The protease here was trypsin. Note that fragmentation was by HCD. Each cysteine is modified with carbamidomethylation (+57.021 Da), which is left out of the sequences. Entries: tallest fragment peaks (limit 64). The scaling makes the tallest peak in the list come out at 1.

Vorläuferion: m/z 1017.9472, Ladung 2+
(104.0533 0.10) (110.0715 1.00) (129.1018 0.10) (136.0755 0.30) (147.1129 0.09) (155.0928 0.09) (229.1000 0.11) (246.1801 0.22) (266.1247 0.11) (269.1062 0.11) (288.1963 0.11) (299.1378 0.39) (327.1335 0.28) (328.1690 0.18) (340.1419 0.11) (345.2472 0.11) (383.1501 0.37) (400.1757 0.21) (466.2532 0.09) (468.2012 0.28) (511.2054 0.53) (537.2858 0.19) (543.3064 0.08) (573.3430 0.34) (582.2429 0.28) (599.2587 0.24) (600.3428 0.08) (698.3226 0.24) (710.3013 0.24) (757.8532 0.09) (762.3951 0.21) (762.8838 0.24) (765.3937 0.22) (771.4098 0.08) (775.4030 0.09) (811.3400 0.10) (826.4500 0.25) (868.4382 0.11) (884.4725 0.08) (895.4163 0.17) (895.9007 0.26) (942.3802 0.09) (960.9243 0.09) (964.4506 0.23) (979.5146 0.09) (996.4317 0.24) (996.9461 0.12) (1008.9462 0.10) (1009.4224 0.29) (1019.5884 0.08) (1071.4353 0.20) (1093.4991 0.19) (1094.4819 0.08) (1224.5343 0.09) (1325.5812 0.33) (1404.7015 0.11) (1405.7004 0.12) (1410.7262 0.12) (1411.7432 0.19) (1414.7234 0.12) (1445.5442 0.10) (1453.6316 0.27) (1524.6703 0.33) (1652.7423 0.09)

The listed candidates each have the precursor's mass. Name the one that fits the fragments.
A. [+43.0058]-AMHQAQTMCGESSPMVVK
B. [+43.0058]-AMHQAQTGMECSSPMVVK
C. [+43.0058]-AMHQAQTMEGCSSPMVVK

Choose C, [+43.0058]-AMHQAQTMEGCSSPMVVK. Matched fragment ions of the b and y series: 18 for A, 16 for B and 20 for C.

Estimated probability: 99%
Fragment assignments: Imm-H (110.0715), b4 (511.2054), b3 (383.1501), y5 (573.3430), y14 (1524.6703), y12 (1325.5812), parent-NH3^2 (1009.4224), b5 (582.2429), int(MHQA) (468.2012), y13 (1453.6316), b6 (710.3013), y9 (964.4506), y2 (246.1801), b9 (1071.4353), y10 (1093.4991), int(PMV) (328.1690), y16^2 (895.4163), int(PM) (229.1000), int(MH) (269.1062), int(HQ) (266.1247), y3 (345.2472), Imm-M (104.0533), parent-H2O^2 (1008.9462), b13-NH3 (1445.5442), b7 (811.3400), y1-H2O (129.1018), y11 (1224.5343), y1 (147.1129), y15 (1652.7423), y17^2 (960.9243), b8 (942.3802)